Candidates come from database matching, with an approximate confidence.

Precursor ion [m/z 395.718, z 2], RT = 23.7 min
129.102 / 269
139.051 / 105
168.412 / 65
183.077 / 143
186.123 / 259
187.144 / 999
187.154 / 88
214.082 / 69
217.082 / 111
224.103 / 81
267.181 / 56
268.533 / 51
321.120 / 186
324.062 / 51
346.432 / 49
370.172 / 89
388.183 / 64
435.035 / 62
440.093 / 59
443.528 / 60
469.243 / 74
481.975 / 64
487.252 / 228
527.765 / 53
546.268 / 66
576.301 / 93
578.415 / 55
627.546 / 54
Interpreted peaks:
  186.12 b_2
  267.18 b_3-H2O
  469.24 b_5-H2O
  487.25 b_5
Peptide call: KGVDSITA, probability 90%
Formula: C33H59N9O13
Theoretical neutral mass: 789.4232 Da
Explained intensity: 17%
Cleavages seen: 2 of 7
Protein: Trafficking protein particle complex subunit 10 (LOC113499227, A0A7E5W447)
Position in protein: 2-9
Species: Trichoplusia ni
Precursor neutral mass: 789.421 Da
Order taken from the database: K1-G2, V3-S5, I6-A8

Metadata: The sample was obtained from Trichoplusia ni. Recorded for this sample: strain: High Five cells; material: purified recombinant human UBR4/KCMF1/CALM1 complex with copurified insect proteins; extract: HisTrap affinity and size-exclusion purification. Proteolysis was carried out with Asp-N. Fragmentation: HCD; instrument: Orbitrap Exploris 480.